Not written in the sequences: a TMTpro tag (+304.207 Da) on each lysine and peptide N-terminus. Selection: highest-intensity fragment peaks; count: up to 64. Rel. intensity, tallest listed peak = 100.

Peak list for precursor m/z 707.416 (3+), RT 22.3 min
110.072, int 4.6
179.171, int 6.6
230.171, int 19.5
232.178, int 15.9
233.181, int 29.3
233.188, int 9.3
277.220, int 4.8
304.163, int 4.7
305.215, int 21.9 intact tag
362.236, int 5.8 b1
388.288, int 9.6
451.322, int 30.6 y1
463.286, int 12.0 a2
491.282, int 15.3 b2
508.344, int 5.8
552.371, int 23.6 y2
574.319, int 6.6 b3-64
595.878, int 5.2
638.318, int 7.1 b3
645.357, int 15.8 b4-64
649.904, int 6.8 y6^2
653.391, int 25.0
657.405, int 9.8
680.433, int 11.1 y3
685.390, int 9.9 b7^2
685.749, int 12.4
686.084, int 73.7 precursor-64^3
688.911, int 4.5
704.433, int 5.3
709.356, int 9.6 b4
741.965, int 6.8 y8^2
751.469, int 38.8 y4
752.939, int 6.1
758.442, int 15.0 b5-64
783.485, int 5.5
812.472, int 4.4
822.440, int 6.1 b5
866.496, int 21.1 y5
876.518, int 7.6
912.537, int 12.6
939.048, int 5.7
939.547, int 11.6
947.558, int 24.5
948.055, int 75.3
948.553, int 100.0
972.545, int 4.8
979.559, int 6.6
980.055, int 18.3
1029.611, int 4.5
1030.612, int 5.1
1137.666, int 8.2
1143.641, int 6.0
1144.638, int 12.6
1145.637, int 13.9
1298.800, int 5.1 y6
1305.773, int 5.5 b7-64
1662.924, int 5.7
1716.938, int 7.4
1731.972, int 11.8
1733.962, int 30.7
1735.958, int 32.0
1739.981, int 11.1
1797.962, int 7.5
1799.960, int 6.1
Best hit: GEM[Oxidation]AIKDAQTK 99%
Modified residues: oxidation on M3; Calculated monoisotopic mass: 2119.2129 Da; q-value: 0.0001; Protein: Keratin, type II cytoskeletal 8 (Krt8, P11679); Position in protein: 348-358; Protein's organism: Mus musculus; Observed mass: 2119.226 Da

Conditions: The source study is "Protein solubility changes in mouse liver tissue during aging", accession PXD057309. Source organism: Mus musculus. Sample conditions: run type: fraction series; material: liver; fraction: 48. The digest was prepared with trypsin. Acquisition details: instrument Orbitrap Exploris 480, fragmentation HCD.